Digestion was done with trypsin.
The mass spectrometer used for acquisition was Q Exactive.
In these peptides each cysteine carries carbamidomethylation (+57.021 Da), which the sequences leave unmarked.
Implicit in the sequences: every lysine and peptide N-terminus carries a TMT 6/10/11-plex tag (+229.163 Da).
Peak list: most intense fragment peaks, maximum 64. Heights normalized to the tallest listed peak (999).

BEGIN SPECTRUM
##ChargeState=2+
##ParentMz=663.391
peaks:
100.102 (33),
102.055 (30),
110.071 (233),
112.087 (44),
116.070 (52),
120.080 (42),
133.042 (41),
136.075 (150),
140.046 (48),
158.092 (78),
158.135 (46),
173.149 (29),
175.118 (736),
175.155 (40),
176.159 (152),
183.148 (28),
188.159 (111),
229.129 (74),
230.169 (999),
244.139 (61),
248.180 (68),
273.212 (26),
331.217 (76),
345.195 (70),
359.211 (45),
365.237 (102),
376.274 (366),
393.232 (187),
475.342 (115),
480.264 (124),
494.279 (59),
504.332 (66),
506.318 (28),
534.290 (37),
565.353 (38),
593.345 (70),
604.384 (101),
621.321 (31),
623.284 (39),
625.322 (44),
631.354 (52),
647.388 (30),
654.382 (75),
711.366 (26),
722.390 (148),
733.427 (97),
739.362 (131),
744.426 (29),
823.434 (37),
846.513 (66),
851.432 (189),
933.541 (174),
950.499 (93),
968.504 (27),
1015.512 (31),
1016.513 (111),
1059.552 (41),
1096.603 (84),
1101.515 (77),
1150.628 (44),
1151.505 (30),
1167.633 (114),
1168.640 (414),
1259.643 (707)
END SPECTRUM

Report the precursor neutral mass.
1324.767 Da, which is the difference m/z − 1.00728 multiplied by 2.

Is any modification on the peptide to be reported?
No, none to report.

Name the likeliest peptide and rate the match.
YSLEEVK (99%)

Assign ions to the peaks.
376.274 = y1, 475.342 = y2, 604.384 = y3, 733.427 = y4, 846.513 = y5, 933.541 = y6, 393.232 = b1, 480.264 = b2, 593.345 = b3, 722.390 = b4, 851.432 = b5, 950.499 = b6, 365.237 = a1, 565.353 = a3, 823.434 = a5, 654.382 = p-H2O++, 102.055 = immonium E, 136.075 = immonium Y, 230.169 = whole tag

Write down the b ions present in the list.
b1, b2, b3, b4, b5 and b6.

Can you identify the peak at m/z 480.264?
The ion at m/z 480.264 is b2, corresponding to the first 2 residues (YS), charge 1+.